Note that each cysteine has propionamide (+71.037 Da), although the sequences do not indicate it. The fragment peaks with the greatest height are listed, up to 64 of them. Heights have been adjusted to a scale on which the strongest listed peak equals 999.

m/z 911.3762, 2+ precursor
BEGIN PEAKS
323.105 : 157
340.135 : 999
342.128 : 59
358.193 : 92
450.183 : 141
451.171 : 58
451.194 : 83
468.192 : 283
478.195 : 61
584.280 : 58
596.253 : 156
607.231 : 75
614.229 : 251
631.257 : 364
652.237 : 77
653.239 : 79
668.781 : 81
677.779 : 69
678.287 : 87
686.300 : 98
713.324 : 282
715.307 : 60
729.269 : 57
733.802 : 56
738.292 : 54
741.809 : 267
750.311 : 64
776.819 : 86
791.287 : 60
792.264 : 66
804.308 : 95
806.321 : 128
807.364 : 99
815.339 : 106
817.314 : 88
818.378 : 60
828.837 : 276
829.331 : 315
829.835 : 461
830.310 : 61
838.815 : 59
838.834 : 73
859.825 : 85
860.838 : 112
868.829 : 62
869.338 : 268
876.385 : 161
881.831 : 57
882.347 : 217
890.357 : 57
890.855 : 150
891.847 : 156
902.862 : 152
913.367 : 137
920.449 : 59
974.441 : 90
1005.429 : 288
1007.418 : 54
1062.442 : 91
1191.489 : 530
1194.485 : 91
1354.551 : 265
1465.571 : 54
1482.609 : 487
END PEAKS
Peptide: SGGRPEEYEGEYQCF (0.99)
PTMs: only the fixed ones
Elemental formula: C78H108N20O29S
Mass error: +3.7 ppm
Matched intensity: 56%
Bonds covered: 9 of 14
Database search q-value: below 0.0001
Protein: Neurofascin (NFASC, O94856)
Protein positions: 105-119
Measured neutral mass: 1820.738 Da
Fragment assignments: 340.135 y2; 1191.489 b11; 1482.609 b13; 631.257 y4; 1005.429 b9; 468.192 y3; 713.324 b7; 828.837 b14^2; 741.809 b13^2; 1354.551 b12; 614.229 y4-NH3; 876.385 b8; 596.253 b11^2; 902.862 parent-NH3^2; 450.183 y3-H2O; 1062.442 b10; 817.314 y6; 668.781 b12-H2O^2; 677.779 b12^2; 478.195 int GEYQ; 451.171 y3-NH3; 584.280 b6; 1465.571 b13-NH3

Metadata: Species sampled: Homo sapiens. Sample details: material: cerebral cortex; clinical group: chronic traumatic encephalopathy; extract: sarkosyl-insoluble fraction. Protein cleavage by trypsin. Measured on timsTOF Pro.